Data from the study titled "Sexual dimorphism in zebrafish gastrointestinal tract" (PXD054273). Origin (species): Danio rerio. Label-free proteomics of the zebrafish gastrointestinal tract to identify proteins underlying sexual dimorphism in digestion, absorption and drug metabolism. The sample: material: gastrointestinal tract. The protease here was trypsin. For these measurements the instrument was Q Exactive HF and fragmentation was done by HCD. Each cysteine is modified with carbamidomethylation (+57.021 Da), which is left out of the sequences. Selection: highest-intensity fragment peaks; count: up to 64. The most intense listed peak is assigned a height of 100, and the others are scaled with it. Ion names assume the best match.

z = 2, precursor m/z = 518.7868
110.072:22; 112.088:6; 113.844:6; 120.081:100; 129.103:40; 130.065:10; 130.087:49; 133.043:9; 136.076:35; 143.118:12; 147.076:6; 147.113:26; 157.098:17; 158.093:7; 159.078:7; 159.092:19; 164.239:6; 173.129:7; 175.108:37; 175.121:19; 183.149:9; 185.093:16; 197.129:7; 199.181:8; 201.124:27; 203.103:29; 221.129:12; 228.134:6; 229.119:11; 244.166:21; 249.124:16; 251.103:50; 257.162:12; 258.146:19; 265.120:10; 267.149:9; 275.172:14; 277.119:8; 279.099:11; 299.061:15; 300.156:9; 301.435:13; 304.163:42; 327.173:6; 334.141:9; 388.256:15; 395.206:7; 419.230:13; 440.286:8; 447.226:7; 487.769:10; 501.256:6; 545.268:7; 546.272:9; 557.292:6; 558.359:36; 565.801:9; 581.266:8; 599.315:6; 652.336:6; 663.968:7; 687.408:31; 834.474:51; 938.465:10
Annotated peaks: 147.113 is y1 +K, 275.172 is y2 +Q, 388.256 is y3 +I, 558.359 is y5 +GL, 687.408 is y6 +E, 834.474 is y7 +F, 203.103 is b2 +TT, 129.103 is y1-18, 130.087 is y1-17, 257.162 is y2-18, 258.146 is y2-17, 185.093 is b2-18, 175.108 is a2, 300.156 is EGL internal, 334.141 is FEG internal, 447.226 is FEGL internal, 120.081 is imm(F)
Likeliest peptide: TTFEGLIQK
Probability correct: 99%
Mods: none; Monoisotopic mass: 1035.5601 Da; Bond coverage: 6 of 8; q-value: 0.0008; Protein: Protein transport protein Sec31A (sec31a, Q7SYD5); Location: 1155-1163; Neutral mass: 1035.559 Da; Order not shown by the fragments: G5-L6